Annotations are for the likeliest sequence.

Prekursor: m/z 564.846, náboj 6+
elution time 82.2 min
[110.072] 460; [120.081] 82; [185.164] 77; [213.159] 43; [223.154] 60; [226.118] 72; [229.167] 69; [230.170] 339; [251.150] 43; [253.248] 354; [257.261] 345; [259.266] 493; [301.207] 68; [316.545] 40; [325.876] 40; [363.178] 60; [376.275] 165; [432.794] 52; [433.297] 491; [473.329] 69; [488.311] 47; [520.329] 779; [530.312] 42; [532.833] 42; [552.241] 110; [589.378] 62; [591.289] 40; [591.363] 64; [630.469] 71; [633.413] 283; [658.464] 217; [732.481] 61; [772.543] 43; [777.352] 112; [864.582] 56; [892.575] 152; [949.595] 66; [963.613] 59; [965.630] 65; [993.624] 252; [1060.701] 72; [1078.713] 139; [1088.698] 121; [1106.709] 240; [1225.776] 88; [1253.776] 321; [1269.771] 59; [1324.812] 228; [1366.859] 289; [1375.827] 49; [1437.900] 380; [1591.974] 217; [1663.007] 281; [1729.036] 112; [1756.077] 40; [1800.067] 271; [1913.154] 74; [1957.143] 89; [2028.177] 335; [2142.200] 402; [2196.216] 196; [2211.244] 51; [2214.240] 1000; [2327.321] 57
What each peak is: 591.363 y4, 301.207 b1, 658.464 b2, 892.575 b4, 993.624 b5, 1106.709 b6, 1253.776 b7, 1366.859 b8, 1591.974 b10, 1729.036 b11, 1957.143 b13, 2028.177 b14, 488.311 b5-H2O++, 1088.698 b6-H2O, 630.469 a2, 864.582 a4, 965.630 a5, 1078.713 a6, 1225.776 a7, 363.178 int PQH, 591.289 int PQHID, 110.072 imm H, 120.081 imm F, 230.170 tag ion
Call: (tmt)-AK(tmt)PHTIFLPQHIDADLILVVLSGK(tmt)A, probability 99%
Modified residues: a TMT 6/10/11-plex tag on the N-terminus, a TMT 6/10/11-plex tag on K2 and a TMT 6/10/11-plex tag on K24 | Chemical formula: C150[13C]12H266N35[15N]3O39 | Monoisotopic mass: 3383.0313 Da | Matched intensity: 35% | Cleavages seen: 12 of 24 | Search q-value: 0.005 | Termini: one end was not made by the enzyme | Residues whose order the peaks leave open: P3-H4, P9-Q10, I12-D13, D15-L21, S22-A25

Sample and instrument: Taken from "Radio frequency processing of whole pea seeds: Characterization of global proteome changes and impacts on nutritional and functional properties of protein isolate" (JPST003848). The sample material stems from Lathyrus oleraceus subsp. oleraceus. Experimental condition: material: seed protein isolate. Proteolysis: trypsin. Which instrument? Q Exactive.